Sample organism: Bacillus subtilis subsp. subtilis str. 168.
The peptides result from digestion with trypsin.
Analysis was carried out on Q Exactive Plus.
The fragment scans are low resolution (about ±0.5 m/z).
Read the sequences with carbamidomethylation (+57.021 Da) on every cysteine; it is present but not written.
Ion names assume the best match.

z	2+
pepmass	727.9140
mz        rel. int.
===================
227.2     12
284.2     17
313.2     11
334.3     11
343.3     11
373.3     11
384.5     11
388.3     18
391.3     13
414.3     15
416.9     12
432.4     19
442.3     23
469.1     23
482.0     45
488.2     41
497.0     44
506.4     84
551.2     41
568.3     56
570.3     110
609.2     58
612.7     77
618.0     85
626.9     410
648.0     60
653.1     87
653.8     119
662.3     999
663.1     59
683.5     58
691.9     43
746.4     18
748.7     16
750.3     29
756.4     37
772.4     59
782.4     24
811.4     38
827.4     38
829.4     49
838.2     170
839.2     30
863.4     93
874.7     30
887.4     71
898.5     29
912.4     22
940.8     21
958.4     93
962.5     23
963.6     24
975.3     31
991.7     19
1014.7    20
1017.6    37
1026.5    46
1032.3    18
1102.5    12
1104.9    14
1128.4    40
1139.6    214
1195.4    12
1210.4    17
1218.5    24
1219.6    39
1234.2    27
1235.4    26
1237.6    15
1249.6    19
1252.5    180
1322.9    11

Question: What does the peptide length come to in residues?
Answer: Peptide length = 14 residues.

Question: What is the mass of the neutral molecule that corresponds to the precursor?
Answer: 1453.813 Da [(m/z − 1.00728) × 2].

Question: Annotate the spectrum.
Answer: b6-NH3 = 551.2, b6 = 568.3, b7 = 683.5, y7 = 772.4, b8 = 811.4, y8 = 887.4, b9 = 912.4, y9 = 958.4, b10 = 1026.5, b11 = 1139.6, b12 = 1252.5

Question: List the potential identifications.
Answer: VINGIADQTNLLAL
How sure: 99%

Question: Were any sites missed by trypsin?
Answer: Missed sites: 0.